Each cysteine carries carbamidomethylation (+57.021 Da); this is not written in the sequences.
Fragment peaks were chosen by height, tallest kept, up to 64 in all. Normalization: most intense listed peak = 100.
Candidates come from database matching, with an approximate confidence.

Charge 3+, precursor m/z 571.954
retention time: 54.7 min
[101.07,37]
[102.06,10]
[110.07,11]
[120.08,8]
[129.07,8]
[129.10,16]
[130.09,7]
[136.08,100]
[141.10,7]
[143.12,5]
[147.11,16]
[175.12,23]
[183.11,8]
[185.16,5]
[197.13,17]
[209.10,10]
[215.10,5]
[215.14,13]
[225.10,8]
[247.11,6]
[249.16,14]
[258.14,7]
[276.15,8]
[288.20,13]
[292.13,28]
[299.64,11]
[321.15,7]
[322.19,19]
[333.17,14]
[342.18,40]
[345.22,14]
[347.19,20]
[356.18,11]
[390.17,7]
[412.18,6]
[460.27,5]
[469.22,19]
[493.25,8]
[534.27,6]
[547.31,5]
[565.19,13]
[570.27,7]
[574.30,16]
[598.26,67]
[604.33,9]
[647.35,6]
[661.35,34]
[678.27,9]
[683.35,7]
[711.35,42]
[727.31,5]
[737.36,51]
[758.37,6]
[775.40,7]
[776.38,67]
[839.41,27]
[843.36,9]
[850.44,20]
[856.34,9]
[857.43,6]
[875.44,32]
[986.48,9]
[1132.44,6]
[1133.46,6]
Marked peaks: 147.11: y1 | 276.15: y2 | 347.19: y3 | 460.27: y4 | 547.31: y5 | 604.33: y6 | 661.35: y7 | 776.38: y8 | 875.44: y9 | 209.10: b2 | 322.19: b3 | 469.22: b4 | 598.26: b5 | 299.64: b5²⁺ | 711.35: b6 | 356.18: b6²⁺ | 839.41: b7 | 129.10: y1-H2O | 130.09: y1-NH3 | 258.14: y2-H2O | 758.37: y8-H2O | 857.43: y9-H2O | 986.48: y10-NH3 | 493.25: y10-H2O²⁺ | 534.27: b5-CH4SO | 647.35: b6-CH4SO | 570.27: a5 | 683.35: a6 | 215.10: internal VN[Deamidated] | 390.17: internal LM[Oxidation]E | 101.07: imm(Q) | 102.06: imm(E) | 110.07: imm(H)
What it could be: {"AHLM[Oxidation]EIQVN[Deamidated]GGSIAEK": "99%"}
Monoisotopic mass: 1712.8403 Da
Explained intensity: 53%
Measured neutral mass: 1712.840 Da

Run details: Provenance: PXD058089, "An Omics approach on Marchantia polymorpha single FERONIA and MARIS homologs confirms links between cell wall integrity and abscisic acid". In terms of species, the sample is from Marchantia polymorpha. Sample conditions: run type: fraction series; material: thallus with rhizoids; pooled conditions: Tak-1, Tak-2, Mpfer-1, Mpmri-1; extract: strong cation exchange fractionation; fraction: SCX fraction 7. The protease used was trypsin. The peptide ions were fragmented by HCD; the mass spectrometer was Q Exactive Plus.